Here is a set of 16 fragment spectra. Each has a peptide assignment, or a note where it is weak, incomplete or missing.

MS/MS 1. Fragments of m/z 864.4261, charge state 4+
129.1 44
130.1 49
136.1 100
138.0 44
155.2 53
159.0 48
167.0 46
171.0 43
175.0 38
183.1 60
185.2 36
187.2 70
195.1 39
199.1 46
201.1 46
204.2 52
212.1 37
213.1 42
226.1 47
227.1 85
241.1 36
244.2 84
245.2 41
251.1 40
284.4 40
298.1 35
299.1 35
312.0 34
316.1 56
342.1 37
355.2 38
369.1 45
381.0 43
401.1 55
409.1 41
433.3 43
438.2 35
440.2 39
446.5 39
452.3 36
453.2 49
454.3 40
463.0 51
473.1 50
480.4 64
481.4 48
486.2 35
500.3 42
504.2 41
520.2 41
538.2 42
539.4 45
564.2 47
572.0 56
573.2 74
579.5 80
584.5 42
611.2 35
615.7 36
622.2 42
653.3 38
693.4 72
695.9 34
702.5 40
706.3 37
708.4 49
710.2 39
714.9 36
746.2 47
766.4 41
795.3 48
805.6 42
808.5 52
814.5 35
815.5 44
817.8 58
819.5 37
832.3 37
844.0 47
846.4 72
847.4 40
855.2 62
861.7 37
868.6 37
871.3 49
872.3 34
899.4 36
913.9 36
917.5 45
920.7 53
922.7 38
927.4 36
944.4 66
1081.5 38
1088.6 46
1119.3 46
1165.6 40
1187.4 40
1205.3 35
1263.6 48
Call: none found

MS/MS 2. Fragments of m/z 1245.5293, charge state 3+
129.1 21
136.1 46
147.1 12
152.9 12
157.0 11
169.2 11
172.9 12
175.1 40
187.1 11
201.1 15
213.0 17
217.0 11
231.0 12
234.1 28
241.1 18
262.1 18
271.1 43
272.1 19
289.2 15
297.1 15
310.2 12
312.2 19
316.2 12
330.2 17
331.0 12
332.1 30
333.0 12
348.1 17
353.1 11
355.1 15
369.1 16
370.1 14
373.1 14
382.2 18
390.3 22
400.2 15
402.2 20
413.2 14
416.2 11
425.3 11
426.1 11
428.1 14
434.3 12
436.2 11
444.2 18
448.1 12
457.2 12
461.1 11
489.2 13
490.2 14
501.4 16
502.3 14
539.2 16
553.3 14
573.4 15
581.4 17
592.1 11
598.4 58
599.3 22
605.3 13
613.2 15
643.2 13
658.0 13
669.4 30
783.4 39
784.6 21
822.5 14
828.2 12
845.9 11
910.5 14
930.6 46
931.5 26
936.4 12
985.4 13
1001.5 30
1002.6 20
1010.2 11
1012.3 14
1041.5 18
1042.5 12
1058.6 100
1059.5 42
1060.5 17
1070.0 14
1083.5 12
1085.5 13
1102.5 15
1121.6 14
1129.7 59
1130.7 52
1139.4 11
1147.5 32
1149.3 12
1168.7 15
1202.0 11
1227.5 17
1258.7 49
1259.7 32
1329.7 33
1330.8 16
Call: unassigned

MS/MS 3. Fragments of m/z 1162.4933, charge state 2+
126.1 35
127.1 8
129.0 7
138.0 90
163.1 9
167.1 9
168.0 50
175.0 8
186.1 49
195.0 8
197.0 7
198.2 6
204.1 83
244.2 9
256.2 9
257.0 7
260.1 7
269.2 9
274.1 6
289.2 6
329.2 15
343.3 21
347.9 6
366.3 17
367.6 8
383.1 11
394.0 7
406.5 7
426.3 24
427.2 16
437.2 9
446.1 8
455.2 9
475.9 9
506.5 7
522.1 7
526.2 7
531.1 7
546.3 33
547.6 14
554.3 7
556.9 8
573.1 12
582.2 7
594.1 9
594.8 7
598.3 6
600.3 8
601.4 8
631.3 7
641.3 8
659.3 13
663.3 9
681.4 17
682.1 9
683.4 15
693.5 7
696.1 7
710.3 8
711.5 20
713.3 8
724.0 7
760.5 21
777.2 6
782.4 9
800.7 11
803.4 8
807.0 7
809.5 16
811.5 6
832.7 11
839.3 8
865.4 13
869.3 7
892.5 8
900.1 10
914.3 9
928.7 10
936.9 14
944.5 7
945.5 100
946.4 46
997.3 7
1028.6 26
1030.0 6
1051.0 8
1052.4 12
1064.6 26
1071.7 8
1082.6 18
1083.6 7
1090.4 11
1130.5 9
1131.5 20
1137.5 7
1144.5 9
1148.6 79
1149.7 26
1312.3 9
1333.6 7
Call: unidentified

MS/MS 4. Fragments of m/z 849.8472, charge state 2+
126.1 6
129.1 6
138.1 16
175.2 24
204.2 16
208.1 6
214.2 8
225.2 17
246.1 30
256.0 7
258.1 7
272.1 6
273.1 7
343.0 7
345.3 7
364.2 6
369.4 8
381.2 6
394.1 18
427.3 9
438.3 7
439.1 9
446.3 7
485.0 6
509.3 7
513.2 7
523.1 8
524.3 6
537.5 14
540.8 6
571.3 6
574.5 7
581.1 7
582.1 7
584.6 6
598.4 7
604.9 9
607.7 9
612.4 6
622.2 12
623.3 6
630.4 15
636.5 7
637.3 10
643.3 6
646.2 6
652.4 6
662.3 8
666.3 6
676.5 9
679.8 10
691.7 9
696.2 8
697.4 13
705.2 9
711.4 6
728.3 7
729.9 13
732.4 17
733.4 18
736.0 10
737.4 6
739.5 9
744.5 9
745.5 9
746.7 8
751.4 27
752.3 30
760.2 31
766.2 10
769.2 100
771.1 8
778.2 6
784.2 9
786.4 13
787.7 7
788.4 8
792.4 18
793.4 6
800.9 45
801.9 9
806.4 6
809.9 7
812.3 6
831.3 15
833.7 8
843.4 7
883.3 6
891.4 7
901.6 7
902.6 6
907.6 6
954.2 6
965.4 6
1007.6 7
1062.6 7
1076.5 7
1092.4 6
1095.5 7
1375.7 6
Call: HSSGS(+79.97)M(+15.99)DDRPSISAR (fair, 70%); alternatively HSS(+79.97)GSM(+15.99)DDRPSISAR (speculative, 25%)
The site of the modification is ambiguous.
Marked peaks, assuming the first: 175.2 (y1), 225.2 (b2), 246.1 (y2), 446.3 (y4), 612.4 (y6-H2O), 630.4 (y6), 732.4 (y14-H3PO4^2+), 786.4 (y7), 800.9 (precursor-H3PO4^2+), 901.6 (y8)

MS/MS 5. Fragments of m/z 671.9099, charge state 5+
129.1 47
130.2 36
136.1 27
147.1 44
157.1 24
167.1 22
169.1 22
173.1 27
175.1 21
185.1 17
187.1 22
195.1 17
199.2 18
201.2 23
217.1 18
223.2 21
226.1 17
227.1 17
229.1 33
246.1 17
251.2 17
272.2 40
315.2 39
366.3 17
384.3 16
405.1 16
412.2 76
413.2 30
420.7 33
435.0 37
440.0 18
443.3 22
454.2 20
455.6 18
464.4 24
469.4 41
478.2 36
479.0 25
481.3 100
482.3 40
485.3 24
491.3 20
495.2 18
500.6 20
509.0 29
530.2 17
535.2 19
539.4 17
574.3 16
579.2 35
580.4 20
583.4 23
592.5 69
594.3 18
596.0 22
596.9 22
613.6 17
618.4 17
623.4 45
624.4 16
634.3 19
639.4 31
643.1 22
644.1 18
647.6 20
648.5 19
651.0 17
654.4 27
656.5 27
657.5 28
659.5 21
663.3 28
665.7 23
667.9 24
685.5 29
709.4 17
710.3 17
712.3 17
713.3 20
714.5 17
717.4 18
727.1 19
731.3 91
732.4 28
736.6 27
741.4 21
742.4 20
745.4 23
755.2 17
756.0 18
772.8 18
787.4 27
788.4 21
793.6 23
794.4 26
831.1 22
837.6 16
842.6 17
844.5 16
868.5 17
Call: unassigned

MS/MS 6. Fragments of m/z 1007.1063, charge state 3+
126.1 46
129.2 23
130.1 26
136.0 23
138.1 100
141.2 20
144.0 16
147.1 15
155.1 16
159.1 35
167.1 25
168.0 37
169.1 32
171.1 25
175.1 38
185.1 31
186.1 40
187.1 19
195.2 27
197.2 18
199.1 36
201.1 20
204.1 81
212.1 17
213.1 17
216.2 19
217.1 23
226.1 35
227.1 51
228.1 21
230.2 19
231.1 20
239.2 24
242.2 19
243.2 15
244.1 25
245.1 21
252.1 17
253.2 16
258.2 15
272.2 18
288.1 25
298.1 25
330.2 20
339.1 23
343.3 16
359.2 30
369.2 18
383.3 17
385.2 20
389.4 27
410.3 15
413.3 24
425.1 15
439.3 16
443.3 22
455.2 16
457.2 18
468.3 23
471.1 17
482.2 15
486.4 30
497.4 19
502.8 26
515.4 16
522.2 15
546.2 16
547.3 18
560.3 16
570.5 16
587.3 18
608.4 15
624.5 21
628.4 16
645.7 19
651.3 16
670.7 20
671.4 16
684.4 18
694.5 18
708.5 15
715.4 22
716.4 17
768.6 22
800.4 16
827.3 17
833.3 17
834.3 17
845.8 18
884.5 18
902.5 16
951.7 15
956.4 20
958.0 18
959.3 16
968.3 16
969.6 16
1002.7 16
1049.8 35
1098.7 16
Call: (+42.01)-AKAY(+79.97)S(+79.97)PTYSFTRGVAT(+79.97)ASM(+15.99)AISSVVR (speculative, 20%); alternatively (+42.01)-AKAY(+79.97)S(+79.97)PTYSFTRGVATAS(+79.97)M(+15.99)AISSVVR (speculative, 10%); alternatively AK(+42.01)AYSPT(+79.97)YSFT(+79.97)RGVAT(+79.97)ASM(+15.99)AISSVVR (speculative, 10%)
The site of the modification is ambiguous.
Marked peaks, assuming the first: 136.0 (imm Y), 175.1 (y1), 242.2 (b2), 547.3 (y5), 694.5 (y13^2+), 1049.8 (y19^2+)

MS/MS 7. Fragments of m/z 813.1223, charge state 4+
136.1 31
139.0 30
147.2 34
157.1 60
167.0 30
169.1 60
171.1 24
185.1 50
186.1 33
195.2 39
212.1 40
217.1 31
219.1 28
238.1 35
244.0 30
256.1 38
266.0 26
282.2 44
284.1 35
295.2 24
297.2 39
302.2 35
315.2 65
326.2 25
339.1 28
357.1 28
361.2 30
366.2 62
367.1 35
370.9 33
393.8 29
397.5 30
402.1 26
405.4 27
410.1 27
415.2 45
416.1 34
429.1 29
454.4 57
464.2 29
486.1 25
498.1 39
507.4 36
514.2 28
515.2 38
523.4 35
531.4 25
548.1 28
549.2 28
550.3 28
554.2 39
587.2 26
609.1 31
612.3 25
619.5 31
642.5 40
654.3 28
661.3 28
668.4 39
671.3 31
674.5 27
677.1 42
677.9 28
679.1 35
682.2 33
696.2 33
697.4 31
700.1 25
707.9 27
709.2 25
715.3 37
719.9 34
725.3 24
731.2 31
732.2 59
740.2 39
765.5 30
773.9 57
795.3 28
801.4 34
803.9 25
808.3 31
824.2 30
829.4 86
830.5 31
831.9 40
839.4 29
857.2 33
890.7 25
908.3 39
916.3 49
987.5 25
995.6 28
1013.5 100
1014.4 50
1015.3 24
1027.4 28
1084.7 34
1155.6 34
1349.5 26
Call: none found

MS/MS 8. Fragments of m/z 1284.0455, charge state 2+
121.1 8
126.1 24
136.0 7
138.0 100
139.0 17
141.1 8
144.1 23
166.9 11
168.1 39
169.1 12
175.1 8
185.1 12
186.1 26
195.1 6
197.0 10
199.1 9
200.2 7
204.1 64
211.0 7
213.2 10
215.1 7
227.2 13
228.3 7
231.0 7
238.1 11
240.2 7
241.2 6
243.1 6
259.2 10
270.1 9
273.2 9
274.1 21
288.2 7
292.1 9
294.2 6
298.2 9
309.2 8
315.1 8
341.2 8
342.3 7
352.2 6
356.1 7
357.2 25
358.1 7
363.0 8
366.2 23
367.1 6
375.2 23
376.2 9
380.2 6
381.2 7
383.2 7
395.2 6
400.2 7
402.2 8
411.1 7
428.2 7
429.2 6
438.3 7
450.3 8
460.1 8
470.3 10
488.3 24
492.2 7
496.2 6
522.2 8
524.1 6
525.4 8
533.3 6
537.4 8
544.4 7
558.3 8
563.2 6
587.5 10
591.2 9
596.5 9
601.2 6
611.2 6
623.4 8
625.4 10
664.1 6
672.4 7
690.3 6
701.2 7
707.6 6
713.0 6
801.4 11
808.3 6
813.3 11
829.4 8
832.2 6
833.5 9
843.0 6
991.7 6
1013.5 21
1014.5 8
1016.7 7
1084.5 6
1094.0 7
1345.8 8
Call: unassigned

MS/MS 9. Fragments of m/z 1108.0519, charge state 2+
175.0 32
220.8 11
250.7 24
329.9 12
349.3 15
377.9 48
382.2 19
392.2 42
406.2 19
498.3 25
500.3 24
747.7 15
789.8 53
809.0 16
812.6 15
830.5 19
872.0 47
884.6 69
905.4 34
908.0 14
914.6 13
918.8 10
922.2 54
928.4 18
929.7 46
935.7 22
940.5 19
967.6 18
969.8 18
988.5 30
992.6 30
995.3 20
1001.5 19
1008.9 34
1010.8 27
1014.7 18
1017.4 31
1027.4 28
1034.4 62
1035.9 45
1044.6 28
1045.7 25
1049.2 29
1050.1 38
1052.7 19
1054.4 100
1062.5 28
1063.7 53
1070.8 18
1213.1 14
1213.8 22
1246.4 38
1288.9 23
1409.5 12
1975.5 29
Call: unidentified

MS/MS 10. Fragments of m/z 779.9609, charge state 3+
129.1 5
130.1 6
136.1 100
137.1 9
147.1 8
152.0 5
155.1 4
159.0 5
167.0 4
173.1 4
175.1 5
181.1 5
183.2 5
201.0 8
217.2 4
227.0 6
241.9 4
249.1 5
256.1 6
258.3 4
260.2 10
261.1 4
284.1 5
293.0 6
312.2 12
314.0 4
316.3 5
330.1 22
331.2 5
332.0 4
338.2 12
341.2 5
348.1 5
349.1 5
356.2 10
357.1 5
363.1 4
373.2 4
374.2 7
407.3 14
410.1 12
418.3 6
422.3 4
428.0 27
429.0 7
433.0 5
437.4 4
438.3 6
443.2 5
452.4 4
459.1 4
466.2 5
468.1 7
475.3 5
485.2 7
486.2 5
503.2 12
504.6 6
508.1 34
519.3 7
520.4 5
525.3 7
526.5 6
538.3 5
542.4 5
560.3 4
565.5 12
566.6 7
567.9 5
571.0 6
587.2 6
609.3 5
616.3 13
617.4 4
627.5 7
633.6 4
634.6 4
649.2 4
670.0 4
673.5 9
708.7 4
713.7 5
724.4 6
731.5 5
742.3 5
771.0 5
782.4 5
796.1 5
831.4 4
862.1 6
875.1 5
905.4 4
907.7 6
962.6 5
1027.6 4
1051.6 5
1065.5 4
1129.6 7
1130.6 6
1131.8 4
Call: unidentified

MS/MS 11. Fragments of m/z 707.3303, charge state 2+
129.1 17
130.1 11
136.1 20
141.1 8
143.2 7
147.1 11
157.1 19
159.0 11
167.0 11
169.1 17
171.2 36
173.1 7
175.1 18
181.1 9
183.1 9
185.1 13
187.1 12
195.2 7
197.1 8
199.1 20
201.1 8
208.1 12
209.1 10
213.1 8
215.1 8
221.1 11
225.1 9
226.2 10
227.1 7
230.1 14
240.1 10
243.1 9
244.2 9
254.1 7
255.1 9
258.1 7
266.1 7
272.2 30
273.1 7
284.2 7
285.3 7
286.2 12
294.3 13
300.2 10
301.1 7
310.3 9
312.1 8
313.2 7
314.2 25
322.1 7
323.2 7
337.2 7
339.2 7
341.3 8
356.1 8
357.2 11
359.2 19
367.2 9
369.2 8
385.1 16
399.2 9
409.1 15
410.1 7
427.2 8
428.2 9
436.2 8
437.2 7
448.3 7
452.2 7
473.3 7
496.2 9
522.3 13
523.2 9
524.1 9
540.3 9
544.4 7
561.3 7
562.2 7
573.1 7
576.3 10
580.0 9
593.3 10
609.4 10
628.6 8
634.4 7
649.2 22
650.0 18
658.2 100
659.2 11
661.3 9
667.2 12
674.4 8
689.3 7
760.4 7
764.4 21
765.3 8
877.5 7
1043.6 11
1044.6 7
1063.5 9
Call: not identified

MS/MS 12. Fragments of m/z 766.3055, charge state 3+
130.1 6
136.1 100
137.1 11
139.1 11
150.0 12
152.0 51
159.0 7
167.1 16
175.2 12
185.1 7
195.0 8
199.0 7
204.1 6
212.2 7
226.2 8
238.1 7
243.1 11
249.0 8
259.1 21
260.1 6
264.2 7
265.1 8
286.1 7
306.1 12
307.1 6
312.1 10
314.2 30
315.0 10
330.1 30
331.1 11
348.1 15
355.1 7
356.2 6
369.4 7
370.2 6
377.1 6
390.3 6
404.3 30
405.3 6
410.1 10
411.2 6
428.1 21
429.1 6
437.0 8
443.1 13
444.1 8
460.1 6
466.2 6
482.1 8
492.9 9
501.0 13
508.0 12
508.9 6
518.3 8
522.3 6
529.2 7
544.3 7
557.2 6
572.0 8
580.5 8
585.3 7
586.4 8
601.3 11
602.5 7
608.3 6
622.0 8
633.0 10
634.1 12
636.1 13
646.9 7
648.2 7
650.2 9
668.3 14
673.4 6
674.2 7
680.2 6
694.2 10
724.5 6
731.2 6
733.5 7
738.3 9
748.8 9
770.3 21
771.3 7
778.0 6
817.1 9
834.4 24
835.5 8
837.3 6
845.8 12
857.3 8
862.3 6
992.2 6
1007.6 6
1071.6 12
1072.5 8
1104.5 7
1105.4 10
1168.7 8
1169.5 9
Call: S(+79.97)PFEIIS(+79.97)PPAS(+79.97)PPEM(+15.99)TGQR (firm, 99%)
Modified residues: phosphorylation on S1, phosphorylation on S7, phosphorylation on S11 and oxidation on M15 | Bonds covered: 7 of 18 | Stretches of unproven order: S1-P2, F3-P8, A10-P12, P13-E14, M15-G17
Marked peaks: 152.0 (y2^2+), 167.1 (b2-H3PO4), 175.2 (y1), 265.1 (b2), 314.2 (b3-H3PO4), 443.1 (b4-H3PO4 or y4-H2O), 501.0 (y9-H3PO4^2+), 608.3 (y5), 634.1 (y11^2+), 834.4 (y7), 835.5 (y7 isotope), 845.8 (b14^2+), 1169.5 (y10)

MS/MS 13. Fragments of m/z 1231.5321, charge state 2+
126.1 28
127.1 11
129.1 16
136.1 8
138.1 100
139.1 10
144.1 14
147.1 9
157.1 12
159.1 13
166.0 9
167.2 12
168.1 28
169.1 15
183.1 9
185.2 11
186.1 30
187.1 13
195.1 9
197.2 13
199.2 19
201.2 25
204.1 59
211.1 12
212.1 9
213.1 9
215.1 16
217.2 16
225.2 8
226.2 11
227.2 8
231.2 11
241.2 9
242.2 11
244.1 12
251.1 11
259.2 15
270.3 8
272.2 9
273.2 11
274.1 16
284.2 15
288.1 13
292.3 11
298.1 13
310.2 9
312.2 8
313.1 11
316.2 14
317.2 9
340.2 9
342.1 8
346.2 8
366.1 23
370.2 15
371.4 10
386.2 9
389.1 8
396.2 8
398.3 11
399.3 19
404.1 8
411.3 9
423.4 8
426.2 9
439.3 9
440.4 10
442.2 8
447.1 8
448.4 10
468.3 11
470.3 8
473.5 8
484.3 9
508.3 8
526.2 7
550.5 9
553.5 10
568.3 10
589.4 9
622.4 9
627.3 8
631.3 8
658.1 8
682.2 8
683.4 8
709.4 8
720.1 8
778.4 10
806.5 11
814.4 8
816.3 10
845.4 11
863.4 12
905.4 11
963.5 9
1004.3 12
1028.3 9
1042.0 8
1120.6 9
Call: unknown

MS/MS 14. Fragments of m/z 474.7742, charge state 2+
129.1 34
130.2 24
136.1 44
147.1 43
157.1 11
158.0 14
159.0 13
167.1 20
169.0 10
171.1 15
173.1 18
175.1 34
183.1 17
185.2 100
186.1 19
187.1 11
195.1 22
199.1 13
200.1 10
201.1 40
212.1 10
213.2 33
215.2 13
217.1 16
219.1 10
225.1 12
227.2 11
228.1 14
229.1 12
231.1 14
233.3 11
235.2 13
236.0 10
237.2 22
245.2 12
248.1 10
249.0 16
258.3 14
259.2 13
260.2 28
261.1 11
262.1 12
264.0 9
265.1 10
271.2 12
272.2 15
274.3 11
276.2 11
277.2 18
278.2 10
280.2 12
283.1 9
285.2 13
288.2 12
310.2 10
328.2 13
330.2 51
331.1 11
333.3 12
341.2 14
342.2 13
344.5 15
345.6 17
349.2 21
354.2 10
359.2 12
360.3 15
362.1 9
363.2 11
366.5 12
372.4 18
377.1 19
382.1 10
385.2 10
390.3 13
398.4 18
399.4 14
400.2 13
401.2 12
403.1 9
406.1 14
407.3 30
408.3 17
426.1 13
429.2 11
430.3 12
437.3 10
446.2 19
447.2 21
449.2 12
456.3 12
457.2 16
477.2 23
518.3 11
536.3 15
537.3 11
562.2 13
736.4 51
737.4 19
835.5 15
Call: unidentified

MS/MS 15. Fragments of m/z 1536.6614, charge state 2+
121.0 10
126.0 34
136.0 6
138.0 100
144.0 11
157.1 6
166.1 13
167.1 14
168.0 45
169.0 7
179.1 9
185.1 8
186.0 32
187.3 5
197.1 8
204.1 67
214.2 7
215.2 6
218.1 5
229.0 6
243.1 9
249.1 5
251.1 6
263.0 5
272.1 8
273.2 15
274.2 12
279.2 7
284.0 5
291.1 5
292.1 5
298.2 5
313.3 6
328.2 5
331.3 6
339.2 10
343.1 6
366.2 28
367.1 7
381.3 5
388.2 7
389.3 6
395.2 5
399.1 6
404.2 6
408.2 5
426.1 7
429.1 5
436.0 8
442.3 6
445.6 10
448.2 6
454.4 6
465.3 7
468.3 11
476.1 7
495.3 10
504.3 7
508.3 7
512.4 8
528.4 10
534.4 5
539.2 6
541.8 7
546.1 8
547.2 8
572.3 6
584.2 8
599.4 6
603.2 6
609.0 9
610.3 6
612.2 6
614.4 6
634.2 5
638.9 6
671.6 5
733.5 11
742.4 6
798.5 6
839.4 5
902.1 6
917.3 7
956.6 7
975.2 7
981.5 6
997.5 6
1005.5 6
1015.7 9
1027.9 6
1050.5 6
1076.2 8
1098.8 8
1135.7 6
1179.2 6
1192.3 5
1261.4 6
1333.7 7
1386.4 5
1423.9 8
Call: none found

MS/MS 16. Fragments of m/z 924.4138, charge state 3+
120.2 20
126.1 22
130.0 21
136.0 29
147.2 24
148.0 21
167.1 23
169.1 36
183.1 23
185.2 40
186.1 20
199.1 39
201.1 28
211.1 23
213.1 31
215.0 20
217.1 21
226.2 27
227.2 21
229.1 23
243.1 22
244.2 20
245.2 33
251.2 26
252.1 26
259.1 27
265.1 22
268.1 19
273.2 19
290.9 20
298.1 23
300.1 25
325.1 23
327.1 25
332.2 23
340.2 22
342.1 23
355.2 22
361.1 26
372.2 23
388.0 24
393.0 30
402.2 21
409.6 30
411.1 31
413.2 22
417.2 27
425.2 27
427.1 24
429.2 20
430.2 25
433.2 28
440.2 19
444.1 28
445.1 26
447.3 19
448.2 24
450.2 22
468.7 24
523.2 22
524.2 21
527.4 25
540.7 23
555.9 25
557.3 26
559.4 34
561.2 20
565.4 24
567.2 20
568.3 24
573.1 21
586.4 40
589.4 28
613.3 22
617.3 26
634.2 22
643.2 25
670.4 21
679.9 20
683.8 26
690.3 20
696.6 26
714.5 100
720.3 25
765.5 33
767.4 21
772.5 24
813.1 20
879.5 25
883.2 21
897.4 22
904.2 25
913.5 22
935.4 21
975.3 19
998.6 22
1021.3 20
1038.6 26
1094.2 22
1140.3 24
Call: none found

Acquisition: Taxonomy: Mus musculus. MS instrument: Orbitrap Fusion Lumos. Expect fragment mass errors of up to 0.5 m/z.